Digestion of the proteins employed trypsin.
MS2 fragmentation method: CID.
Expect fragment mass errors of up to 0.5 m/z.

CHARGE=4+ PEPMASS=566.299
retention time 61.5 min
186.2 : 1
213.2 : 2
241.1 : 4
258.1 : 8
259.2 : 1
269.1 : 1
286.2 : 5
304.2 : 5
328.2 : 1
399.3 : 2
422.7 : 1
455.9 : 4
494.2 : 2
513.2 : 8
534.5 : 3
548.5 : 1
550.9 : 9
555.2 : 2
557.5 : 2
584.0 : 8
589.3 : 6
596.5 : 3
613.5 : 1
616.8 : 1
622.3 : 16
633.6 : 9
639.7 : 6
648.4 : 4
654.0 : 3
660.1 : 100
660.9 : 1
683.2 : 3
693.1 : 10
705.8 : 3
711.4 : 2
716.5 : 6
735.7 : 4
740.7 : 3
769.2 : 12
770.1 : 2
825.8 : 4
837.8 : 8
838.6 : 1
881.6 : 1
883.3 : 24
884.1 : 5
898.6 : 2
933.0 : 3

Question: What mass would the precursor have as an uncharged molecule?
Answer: By the relation M = (m/z − 1.00728) × 4, M is 2261.167 Da.

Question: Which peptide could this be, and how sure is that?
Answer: WVLVDLGDVVVHVFHKDER - confident, 99%

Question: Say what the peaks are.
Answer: y2 at 304.2, y8^2 at 534.5, y9^2 at 584.0, y10^2 at 633.6, y11^2 at 683.2, y12^2 at 740.7, y13^2 at 769.2, y14^2 at 825.8, y14^3 at 550.9, y15^2 at 883.3, y16^3 at 622.3, y17^3 at 660.1, y18^3 at 693.1, b13^2 at 716.5, a2 at 258.1

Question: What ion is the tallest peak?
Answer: m/z 660.1 is assigned as y17^3, that is, the last 17 residues (LVDLGDVVVHVFHKDER), charge 3+.